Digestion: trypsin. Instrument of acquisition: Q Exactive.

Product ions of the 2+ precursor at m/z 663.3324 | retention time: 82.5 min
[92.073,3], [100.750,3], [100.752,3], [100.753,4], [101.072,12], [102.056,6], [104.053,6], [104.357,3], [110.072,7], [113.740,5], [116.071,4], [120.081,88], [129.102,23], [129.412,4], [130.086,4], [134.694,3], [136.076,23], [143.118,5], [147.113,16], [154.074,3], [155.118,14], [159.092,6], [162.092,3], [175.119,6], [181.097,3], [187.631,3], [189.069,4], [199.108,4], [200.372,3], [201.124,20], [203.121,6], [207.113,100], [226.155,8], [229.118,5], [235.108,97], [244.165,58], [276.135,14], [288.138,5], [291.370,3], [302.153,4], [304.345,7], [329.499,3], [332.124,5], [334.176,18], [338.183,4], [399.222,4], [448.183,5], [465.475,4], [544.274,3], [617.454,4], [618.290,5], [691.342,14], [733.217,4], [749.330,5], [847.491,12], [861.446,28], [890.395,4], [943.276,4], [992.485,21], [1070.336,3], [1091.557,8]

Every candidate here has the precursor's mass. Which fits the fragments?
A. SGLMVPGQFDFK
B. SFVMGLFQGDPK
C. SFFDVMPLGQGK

Pick B, SFVMGLFQGDPK. Compare the matched b and y ions: 1 for A, 9 for B and 3 for C.

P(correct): 99%
What each peak is: 101.072 is immonium Q, 104.053 is immonium M, 120.081 is immonium F, 129.102 is y1-18, 130.086 is y1-17, 147.113 is y1, 189.069 is int. MG, 207.113 is a2, 226.155 is y2-18, 235.108 is b2, 244.165 is y2, 276.135 is int. FQ, 288.138 is int. VMG, 302.153 is int. MGL, 334.176 is b3, 448.183 is int. FQGD, 544.274 is y5, 691.342 is y6, 861.446 is y8, 992.485 is y9, 1091.557 is y10